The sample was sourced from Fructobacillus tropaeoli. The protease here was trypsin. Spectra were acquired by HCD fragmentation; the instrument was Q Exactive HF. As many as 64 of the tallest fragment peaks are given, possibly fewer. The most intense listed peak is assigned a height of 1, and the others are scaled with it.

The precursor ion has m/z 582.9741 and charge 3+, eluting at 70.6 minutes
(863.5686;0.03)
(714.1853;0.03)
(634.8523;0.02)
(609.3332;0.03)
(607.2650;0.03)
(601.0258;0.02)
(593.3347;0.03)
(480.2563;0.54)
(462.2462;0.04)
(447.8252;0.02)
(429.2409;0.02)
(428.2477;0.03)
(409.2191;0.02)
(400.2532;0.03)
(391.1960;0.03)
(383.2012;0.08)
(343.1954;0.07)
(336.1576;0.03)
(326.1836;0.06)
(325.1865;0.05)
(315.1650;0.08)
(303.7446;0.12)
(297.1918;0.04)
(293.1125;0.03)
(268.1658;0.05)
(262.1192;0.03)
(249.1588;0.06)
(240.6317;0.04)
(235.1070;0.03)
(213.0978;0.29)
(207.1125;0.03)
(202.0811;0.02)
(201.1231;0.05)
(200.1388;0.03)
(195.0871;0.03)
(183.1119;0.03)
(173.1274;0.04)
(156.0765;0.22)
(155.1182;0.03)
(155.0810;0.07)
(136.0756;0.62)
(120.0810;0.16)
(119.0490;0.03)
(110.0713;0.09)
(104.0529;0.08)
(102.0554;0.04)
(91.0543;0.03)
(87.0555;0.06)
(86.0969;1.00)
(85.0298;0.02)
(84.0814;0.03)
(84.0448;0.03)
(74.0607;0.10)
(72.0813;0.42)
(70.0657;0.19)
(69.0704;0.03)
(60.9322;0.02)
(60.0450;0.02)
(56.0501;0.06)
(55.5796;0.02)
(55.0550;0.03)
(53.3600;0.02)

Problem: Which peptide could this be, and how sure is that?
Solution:
1. LSNLYEVTAYIPGIGH, 99%

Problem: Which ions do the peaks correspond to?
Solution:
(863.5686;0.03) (?)
(714.1853;0.03) (?)
(634.8523;0.02) (?)
(609.3332;0.03) (?)
(607.2650;0.03) (?)
(601.0258;0.02) (?)
(593.3347;0.03) (y6)
(480.2563;0.54) (y5)
(462.2462;0.04) (?)
(447.8252;0.02) (?)
(429.2409;0.02) (?)
(428.2477;0.03) (b4)
(409.2191;0.02) (?)
(400.2532;0.03) (a4)
(391.1960;0.03) (int(NLY))
(383.2012;0.08) (y4)
(343.1954;0.07) (?)
(336.1576;0.03) (int(TAY))
(326.1836;0.06) (y3)
(325.1865;0.05) (int(PGIG))
(315.1650;0.08) (b3)
(303.7446;0.12) (?)
(297.1918;0.04) (?)
(293.1125;0.03) (int(YE))
(268.1658;0.05) (int(IPG))
(262.1192;0.03) (?)
(249.1588;0.06) (?)
(240.6317;0.04) (y5^2)
(235.1070;0.03) (int(AY))
(213.0978;0.29) (y2)
(207.1125;0.03) (int(AY-28))
(202.0811;0.02) (int(SN))
(201.1231;0.05) (b2)
(200.1388;0.03) (?)
(195.0871;0.03) (y2-18)
(183.1119;0.03) (b2-18)
(173.1274;0.04) (a2)
(156.0765;0.22) (y1)
(155.1182;0.03) (?)
(155.0810;0.07) (int(PG))
(136.0756;0.62) (immonium Y)
(120.0810;0.16) (?)
(119.0490;0.03) (?)
(110.0713;0.09) (immonium H)
(104.0529;0.08) (?)
(102.0554;0.04) (immonium E)
(91.0543;0.03) (?)
(87.0555;0.06) (immonium N)
(86.0969;1.00) (immonium L/I)
(85.0298;0.02) (?)
(84.0814;0.03) (?)
(84.0448;0.03) (immonium E-18)
(74.0607;0.10) (immonium T)
(72.0813;0.42) (immonium V)
(70.0657;0.19) (immonium P)
(69.0704;0.03) (?)
(60.9322;0.02) (?)
(60.0450;0.02) (immonium S)
(56.0501;0.06) (?)
(55.5796;0.02) (?)
(55.0550;0.03) (?)
(53.3600;0.02) (?)

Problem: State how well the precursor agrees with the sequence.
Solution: The calculated m/z equals 582.9736; accordingly, the error equals +0.9 ppm.

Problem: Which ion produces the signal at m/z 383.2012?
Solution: Assignment for m/z 383.2012: y4, i.e. the last 4 residues (GIGH), charge 1+.

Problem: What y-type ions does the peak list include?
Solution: y1, y2, y3, y4, y5 and y6.

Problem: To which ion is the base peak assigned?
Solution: The annotation at m/z 86.0969 is immonium L/I, which stands for the immonium ion of leucine or isoleucine.